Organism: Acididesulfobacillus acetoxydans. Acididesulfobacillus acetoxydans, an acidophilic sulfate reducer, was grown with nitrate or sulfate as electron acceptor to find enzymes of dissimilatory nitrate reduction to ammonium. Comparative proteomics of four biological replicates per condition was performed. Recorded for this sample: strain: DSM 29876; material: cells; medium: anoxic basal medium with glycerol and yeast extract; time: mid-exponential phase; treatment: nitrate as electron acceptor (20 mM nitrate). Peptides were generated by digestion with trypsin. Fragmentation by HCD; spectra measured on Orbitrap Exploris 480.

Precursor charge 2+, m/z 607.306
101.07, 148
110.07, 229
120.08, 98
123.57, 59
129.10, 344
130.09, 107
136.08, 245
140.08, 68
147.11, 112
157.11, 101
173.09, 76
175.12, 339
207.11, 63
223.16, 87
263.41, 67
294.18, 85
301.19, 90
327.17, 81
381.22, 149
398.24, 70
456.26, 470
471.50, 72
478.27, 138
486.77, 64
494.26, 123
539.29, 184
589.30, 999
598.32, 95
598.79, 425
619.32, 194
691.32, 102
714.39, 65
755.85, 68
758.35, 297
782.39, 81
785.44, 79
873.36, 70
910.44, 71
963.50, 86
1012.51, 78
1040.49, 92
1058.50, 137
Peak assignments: y1 (175.12), y5 (758.35), y6 (873.36), b4 (456.26), b5 (619.32), b6 (782.39), b7 (910.44), y1-18 (157.11), y8-17 (1040.49), parent-17(2+) (598.79), Imm-Q (101.07), Imm-Y (136.08)
Plausible peptides:
1. RAIDYYQER (confident, 99%)
PTMs: none; Molecular formula: C53H80N16O17; Calculated mass: 1212.5887 Da; Matched intensity: 38%; Cleavages seen: 6 of 8; From protein: NADH oxidase (DEACI_0915, A0A8S0VW01); Residues: 39-47; Protein's organism: Acididesulfobacillus acetoxydans; Neutral mass: 1212.597 Da